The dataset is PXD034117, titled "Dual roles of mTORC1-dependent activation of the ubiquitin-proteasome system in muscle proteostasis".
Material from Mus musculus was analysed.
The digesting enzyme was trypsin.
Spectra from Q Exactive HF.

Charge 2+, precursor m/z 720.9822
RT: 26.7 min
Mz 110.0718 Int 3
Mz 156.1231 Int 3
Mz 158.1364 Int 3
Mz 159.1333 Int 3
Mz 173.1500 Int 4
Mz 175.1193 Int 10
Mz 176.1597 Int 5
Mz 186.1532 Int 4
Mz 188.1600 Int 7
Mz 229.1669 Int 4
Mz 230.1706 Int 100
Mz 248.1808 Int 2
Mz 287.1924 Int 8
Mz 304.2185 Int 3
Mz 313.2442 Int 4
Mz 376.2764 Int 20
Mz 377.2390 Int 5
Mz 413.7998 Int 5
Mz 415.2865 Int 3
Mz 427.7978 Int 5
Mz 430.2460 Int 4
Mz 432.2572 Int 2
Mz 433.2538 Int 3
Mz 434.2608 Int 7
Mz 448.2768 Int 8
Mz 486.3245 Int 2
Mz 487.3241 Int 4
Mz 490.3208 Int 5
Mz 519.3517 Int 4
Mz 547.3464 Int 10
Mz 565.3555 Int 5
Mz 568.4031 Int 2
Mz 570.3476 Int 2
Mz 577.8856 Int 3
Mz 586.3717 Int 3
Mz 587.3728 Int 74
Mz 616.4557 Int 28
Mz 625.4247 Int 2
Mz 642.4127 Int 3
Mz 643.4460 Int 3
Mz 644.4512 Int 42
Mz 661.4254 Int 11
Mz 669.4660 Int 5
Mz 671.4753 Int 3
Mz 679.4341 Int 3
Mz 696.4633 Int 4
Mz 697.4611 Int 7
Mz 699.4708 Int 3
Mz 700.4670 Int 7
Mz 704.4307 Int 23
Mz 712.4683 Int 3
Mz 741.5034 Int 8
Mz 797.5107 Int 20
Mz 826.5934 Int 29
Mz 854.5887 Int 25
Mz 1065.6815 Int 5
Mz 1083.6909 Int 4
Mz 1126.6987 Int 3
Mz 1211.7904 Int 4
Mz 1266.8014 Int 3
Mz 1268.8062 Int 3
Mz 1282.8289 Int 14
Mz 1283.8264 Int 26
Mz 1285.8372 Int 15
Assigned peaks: 376.2764 -> y1 +K(+229.16); 490.3208 -> y2 +N; 587.3728 -> y3 +P; 797.5107 -> y5 +PI; 577.8856 -> y6^2+ +K(+229.16); 287.1924 -> b1 +(+229.16)-G; 644.4512 -> b2 +K(+229.16); 741.5034 -> b3 +P; 854.5887 -> b4 +I; 427.7978 -> b4^2+; 1065.6815 -> b6 +PN; 570.3476 -> y3-17; 616.4557 -> a2; 826.5934 -> a4; 712.4683 -> prec-17^2+; 568.4031 -> internal K(+229.16)PI; 230.1706 -> cleaved tag
Matches:
1) (+229.16)-GK(+229.16)PIPNK(+229.16) - 99%
Chemical formula: C58[13C]12H120N13[15N]3O15 | Monoisotopic mass: 1439.9433 Da | Error: +4.6 ppm | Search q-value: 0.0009 | From protein: Pregnancy zone protein (Pzp, Q61838) | Protein positions: 375-381 | Residues the ladder does not order: none